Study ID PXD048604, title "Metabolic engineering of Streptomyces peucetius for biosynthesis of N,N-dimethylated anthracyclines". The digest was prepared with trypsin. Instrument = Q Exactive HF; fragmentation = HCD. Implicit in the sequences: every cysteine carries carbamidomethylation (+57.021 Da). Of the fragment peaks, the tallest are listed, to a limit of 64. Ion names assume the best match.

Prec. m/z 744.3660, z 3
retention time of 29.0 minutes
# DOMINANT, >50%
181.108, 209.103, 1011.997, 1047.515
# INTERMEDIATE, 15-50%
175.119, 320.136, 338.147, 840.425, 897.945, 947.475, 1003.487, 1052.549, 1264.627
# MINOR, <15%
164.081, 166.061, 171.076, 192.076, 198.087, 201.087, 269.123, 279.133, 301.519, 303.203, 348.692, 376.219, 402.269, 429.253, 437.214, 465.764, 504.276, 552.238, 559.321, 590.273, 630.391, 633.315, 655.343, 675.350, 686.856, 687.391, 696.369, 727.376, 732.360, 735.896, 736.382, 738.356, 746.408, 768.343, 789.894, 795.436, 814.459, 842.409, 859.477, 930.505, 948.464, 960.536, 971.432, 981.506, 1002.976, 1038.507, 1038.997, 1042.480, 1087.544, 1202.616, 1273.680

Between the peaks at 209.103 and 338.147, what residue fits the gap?
A residue mass of 129.043, that of glutamate (E), matches the observed gap of 129.044.

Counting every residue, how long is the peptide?
Number of residues: 21.

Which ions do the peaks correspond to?
y1 175.119; y5 559.321; y6 696.369; y6++ 348.692; y7 795.436; y9 981.506; y10 1052.549; y12 1264.627; y15++ 789.894; y16++ 840.425; y17++ 897.945; y18++ 947.475; y19++ 1011.997; y20++ 1047.515; b2 209.103; b3 338.147; b4 437.214; b5 552.238; b11++ 590.273; y19-H2O++ 1002.976; y19-NH3++ 1003.487; y20-H2O++ 1038.507; y20-NH3++ 1038.997; b3-H2O 320.136; a2 181.108; precursor-H2O+++ 738.356; internal AE 201.087

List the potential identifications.
HAEVDTSARPDAGEVHALAER 0.99

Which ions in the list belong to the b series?
b2, b3, b4, b5 and b11.

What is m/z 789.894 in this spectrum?
m/z 789.894 corresponds to y15++, i.e. the last 15 residues (SARPDAGEVHALAER), charge 2+.

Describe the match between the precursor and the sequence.
+1.6 ppm, based on a calculated m/z of 744.3648.

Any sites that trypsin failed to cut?
There are none.